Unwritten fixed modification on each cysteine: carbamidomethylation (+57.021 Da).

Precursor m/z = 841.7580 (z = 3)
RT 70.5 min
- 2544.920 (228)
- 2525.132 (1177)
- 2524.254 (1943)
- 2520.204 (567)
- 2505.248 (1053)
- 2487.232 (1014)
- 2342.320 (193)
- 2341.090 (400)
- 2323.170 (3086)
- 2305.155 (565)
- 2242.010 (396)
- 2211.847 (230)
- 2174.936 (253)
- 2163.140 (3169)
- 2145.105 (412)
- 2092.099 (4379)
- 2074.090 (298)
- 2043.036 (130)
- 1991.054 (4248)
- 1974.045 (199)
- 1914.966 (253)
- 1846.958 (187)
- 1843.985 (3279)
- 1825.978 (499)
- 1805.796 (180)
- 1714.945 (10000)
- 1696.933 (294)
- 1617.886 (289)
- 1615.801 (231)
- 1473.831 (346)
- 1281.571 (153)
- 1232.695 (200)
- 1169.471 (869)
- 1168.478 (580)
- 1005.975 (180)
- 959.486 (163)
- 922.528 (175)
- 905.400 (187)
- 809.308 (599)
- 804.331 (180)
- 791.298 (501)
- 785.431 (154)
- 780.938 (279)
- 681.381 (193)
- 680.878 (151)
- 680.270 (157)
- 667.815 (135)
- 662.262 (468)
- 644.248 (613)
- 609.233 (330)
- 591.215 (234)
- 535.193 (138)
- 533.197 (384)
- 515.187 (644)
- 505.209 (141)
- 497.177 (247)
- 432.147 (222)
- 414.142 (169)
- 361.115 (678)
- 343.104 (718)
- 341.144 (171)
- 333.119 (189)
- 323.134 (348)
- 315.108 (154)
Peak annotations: y11 (1232.695), y12++ (680.878), y13 (1473.831), y14++ (780.938), y15 (1617.886), y16 (1714.945), y17 (1843.985), y18 (1991.054), y19 (2092.099), y20 (2163.140), y21 (2323.170), b3 (361.115), b4 (432.147), b5 (533.197), b6 (680.270), b7 (809.308), y16-H2O (1696.933), y17-H2O (1825.978), y18-NH3 (1974.045), y19-H2O (2074.090), y20-H2O (2145.105), y21-H2O (2305.155), b3-H2O (343.104), b4-H2O (414.142), b5-H2O (515.187), b6-H2O (662.262), b7-H2O (791.298), a3 (333.119), a5 (505.209), y12++ isotope (681.381)
Proposed peptide: EACATFEPGSIQYRPVGIALDTK
Confidence: 0.99
Alternatives: n/a
PTMs: only the fixed ones; Molecular formula: C111H175N29O36S; Calculated mass: 2522.2475 Da; Mass error: +1.8 ppm; Explained intensity: 73%; Bond coverage: 11 of 22; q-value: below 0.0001; Order not fixed by the main ion series: E1-A2, Y13-K23

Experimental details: Enzymatic digestion was performed using trypsin. Run on timsTOF Pro.